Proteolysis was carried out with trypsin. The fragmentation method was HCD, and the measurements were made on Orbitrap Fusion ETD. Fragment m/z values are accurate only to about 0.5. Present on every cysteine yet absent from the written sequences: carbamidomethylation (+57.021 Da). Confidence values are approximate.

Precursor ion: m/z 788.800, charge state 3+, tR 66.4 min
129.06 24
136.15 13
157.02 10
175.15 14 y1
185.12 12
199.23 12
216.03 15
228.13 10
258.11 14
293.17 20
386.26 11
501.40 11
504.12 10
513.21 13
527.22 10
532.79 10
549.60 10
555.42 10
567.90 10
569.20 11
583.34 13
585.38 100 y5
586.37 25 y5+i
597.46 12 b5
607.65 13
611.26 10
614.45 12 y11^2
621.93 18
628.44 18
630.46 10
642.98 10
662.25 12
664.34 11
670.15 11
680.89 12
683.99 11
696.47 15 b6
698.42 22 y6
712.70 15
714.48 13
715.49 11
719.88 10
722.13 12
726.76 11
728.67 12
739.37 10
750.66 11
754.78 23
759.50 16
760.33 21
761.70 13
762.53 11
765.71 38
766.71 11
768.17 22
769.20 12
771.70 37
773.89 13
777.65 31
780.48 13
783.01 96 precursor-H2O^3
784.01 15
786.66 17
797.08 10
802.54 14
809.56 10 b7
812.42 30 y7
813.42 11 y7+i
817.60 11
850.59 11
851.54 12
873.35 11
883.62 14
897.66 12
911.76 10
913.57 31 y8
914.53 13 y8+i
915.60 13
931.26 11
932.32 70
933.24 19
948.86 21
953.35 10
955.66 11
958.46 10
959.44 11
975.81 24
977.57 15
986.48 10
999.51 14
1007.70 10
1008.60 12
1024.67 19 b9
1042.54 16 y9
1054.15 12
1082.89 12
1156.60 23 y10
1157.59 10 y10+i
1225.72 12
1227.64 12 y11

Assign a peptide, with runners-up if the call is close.
* ILKLEVLTNLANETNIPTVLR: very high, 99%

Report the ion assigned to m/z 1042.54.
The peak at m/z 1042.54 comes from y9, that is, the last 9 residues (ETNIPTVLR), charge 1+.

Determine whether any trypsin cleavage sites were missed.
missed=1; after K3.

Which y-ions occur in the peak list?
y1, y5, y6, y7, y8, y9, y10 and y11.